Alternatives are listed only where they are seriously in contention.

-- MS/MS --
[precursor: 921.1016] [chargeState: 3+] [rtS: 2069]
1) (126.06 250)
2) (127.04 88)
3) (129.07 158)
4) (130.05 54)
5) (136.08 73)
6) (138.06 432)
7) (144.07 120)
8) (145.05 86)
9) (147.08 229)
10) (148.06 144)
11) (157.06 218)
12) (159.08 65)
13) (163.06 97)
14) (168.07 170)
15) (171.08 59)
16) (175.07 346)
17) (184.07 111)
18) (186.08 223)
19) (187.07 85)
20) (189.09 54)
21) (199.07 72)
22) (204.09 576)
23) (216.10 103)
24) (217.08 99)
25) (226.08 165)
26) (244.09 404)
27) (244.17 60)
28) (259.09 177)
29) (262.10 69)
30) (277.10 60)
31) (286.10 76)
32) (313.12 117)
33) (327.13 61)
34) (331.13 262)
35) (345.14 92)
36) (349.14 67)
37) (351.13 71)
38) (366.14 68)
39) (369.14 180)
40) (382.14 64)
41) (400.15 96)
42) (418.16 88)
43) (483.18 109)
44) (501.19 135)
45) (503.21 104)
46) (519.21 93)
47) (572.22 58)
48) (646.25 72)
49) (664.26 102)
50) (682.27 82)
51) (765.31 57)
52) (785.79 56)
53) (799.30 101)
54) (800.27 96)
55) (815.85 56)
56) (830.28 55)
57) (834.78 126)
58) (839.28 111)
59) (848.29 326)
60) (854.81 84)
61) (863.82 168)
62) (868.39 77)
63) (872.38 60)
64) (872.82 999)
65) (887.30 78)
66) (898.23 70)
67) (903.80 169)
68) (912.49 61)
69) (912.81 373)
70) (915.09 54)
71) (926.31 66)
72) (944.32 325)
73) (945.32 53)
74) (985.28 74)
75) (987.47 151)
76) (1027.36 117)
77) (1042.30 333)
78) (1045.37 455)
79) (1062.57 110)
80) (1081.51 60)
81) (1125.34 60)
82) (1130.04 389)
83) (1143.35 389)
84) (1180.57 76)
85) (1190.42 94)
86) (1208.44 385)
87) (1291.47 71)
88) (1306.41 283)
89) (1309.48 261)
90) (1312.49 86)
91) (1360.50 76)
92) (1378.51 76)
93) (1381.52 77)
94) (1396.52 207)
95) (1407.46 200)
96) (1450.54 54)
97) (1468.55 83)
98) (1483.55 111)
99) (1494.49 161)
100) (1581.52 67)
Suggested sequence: DASQTPSTPSSHEAHSQTPEVQQSPK
Probability correct: 0.90
Mods: none
Theoretical neutral mass: 2760.2587 Da
Precursor error: +8.8 ppm
Matched intensity: 7%
Cleavages seen: 6 of 25
Protein's organism: Bombyx mori
Neutral mass: 2760.283 Da
Residues whose order the peaks leave open: D1-A2, S3-Q4, S7-T8, P9-S24, P25-K26
Assigned peaks: y2 244.17 | y18²⁺ 987.47 | y20²⁺ 1081.51 | y21²⁺ 1130.04 | y22²⁺ 1180.57 | b2 187.07 | b5 503.21 | a2 159.08 | precursor-H2O³⁺ 915.09

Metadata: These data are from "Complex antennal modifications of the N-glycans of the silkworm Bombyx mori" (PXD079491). The specimen is from Bombyx mori. The peptides result from digestion with trypsin. Instrument: Q Exactive HF, HCD.